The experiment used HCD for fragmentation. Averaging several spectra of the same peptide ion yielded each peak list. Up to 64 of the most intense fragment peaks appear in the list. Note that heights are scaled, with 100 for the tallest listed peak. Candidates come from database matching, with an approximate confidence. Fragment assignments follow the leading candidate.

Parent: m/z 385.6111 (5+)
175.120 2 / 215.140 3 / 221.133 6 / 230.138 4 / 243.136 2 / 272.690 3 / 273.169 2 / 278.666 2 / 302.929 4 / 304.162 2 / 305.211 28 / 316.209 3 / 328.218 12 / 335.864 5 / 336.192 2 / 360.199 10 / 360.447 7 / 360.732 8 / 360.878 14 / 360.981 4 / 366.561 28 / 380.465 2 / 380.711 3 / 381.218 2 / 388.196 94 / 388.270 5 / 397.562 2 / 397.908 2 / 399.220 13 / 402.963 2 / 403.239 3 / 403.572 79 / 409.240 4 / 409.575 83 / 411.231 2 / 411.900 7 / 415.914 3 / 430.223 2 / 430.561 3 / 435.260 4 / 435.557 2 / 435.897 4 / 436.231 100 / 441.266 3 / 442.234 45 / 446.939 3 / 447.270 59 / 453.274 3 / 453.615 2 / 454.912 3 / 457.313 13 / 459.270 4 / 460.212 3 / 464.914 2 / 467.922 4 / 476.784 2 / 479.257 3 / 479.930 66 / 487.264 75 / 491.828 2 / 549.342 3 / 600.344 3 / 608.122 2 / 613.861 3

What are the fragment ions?
b3	388.20
b4	487.26
y9 3+	479.93
y8 3+	442.23
y5 3+	305.21
y6 3+	360.88
y5 2+	457.31
y7 3+	399.22
a3	360.20
y2	388.27
a4	459.27
b5	600.34
y7-H3PO4 2+	549.34
int(LE-CO)	215.14
y3 2+	272.69
y8-H3PO4 2+	613.86
b2	273.17
int(LE)	243.14
y6-H3PO4 2+	491.83

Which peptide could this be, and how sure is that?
{"(itraq4)-AGDVLEDS(ph)PK(itraq4)RPK(itraq4)": 0.99}